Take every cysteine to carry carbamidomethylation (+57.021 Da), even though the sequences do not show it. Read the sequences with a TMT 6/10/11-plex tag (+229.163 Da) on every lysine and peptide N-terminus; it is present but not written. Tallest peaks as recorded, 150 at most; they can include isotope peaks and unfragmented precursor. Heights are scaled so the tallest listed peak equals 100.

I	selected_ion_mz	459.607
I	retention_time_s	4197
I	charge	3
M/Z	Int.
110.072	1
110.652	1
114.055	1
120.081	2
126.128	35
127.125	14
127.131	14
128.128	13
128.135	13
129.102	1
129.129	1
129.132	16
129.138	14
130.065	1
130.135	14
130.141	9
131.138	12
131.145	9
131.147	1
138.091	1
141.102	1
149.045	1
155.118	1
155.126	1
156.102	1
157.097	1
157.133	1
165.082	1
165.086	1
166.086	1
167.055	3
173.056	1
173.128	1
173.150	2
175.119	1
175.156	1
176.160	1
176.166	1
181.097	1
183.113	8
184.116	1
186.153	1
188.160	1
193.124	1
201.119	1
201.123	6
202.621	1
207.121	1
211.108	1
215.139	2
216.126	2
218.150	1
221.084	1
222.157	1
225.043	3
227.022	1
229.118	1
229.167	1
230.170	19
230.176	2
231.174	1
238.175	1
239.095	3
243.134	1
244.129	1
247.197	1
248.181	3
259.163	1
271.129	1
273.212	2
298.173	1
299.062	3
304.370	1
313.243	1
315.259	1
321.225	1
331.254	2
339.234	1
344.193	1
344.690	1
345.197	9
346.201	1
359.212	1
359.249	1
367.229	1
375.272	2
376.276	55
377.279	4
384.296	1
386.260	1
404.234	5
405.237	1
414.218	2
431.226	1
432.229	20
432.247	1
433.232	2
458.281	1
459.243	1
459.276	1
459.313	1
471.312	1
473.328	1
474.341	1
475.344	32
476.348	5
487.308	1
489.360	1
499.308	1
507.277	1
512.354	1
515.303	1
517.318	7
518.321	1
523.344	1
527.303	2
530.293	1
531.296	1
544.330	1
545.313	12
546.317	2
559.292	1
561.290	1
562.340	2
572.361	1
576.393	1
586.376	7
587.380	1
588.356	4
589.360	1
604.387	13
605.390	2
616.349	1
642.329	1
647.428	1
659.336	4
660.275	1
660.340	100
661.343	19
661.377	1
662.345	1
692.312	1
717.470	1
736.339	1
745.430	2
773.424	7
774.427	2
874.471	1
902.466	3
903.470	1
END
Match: DSLDIEVK (very strong)
Formula: C55[13C]8H107N11[15N]2O20
Calculated mass: 1375.7964 Da
Intensity explained: 85%
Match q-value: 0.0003
Measured neutral mass: 1375.799 Da
Residues the ladder does not order: none
Matched peaks: 376.276 (y1); 475.344 (y2); 238.175 (y2(2+)); 604.387 (y3); 717.470 (y4); 345.197 (b1); 432.229 (b2); 545.313 (b3); 660.340 (b4); 773.424 (b5); 902.466 (b6); 359.249 (y1-NH3); 586.376 (y3-H2O); 414.218 (b2-H2O); 527.303 (b3-H2O); 642.329 (b4-H2O); 404.234 (a2); 517.318 (a3); 745.430 (a5); 874.471 (a6); 173.128 (int SL-CO); 183.113 (int SL-H2O); 201.123 (int SL); 215.139 (int IE-CO); 229.118 (int LD); 243.134 (int IE); 230.170 (tag ion); 126.128 (reporter); 127.125 (reporter); 127.131 (reporter); 128.128 (reporter); 128.135 (reporter); 129.129 (reporter); 129.132 (reporter); 129.138 (reporter); 130.135 (reporter); 130.141 (reporter); 131.138 (reporter); 131.145 (reporter); 131.147 (reporter); 184.116 (int SL-H2O M+1); 231.174 (tag ion M+1); 346.201 (b1 M+1); 377.279 (y1 M+1); 405.237 (a2 M+1); 433.232 (b2 M+1); 476.348 (y2 M+1); 518.321 (a3 M+1); 546.317 (b3 M+1); 587.380 (y3-H2O M+1); 605.390 (y3 M+1); 661.343 (b4 M+1); 662.345 (b4 M+2); 774.427 (b5 M+1); 903.470 (b6 M+1)

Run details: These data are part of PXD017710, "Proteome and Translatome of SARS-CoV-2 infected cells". The biological source of the sample is Homo sapiens. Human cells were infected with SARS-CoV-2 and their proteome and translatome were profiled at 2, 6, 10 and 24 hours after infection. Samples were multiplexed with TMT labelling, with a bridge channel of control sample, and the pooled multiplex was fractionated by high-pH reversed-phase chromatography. Recorded for this sample: run type: fraction series; material: cells; fraction: 3. Digestion was done with trypsin. Precursors were fragmented using HCD; instrument: Q Exactive HF.